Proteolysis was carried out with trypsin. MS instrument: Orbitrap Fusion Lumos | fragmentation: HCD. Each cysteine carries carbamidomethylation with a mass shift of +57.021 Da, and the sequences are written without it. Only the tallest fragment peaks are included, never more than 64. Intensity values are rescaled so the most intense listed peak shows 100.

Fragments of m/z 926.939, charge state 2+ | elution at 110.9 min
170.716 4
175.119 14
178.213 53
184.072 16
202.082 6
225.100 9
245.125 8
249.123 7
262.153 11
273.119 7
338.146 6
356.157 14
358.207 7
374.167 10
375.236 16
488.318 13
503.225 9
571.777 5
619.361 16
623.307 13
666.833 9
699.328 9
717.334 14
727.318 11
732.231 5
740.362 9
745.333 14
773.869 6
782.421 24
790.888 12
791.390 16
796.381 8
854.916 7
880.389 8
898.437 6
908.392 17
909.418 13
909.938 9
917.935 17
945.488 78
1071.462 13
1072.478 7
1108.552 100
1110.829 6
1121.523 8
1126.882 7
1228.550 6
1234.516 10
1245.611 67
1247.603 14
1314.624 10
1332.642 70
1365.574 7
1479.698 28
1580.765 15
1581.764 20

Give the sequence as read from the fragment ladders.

Precursor m/z 926.939, charge 2+, neutral mass 1851.863 Da.

Here is the y series, read from the C-terminus and starting from water plus a proton (19.018):
y1 175.119: +156.101 = R
y2 262.153: +87.034 = S
y3 375.236: +113.083 = L/I
y4 488.318: +113.082 = L/I
y5 619.361: +131.043 = M
y6 782.421: +163.060 = Y
y7 945.488: +163.067 = Y
y8 1108.552: +163.064 = Y
y9 1245.611: +137.059 = H
y10 1332.642: +87.031 = S
y11 1479.698: +147.056 = F
y12 1580.765: +101.067 = T
Delta mass, final y ion to intact peptide (MH+): 272.11 = a stretch of undetermined residues

b series, N-terminal end first, starting from the mass of a proton (1.007):
b(n) 202.082: +201.075 = maybe N + S; order not shown
b(n) 273.119: +71.037 = A
b(n) 374.167: +101.048 = T
b(n) 745.333: +371.166 = a stretch of undetermined residues
b(n) 908.392: +163.059 = Y
b(n) 1071.462: +163.070 = Y
b(n) 1234.516: +163.054 = Y
b(n) 1365.574: +131.058 = M

So far the sequence reads [gap 201.075]ATFSHYYYMLLSR, with masses in place of the unread parts. L is written for L/I.

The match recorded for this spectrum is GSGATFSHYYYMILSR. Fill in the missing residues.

- GSG: calculated 201.075, observed 201.075
The peptide's calculated mass is 1851.861 Da.

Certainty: almost certain
Peak assignments: 175.119: y(1); 184.072: b(3)-H2O; 202.082: b(3); 225.100: internal SH; 245.125: y(2)-NH3; 249.123: internal TF; 262.153: y(2); 273.119: b(4); 356.157: b(5)-H2O; 358.207: y(3)-NH3; 374.167: b(5); 375.236: y(3); 488.318: y(4); 503.225: b(6)-H2O; 619.361: y(5); 623.307: y(9)++; 666.833: y(10)++; 717.334: a(8); 727.318: b(8)-H2O; 740.362: y(11)++; 745.333: b(8); 782.421: y(6); 790.888: y(12)++; 791.390: y(12)++ M+1; 796.381: b(14)++; 854.916: y(14)++; 898.437: y(15)++; 908.392: b(9); 917.935: prec-H2O++; 945.488: y(7); 1071.462: b(10); 1108.552: y(8); 1234.516: b(11); 1245.611: y(9); 1314.624: y(10)-H2O; 1332.642: y(10); 1365.574: b(12); 1479.698: y(11); 1580.765: y(12); 1581.764: y(12) M+1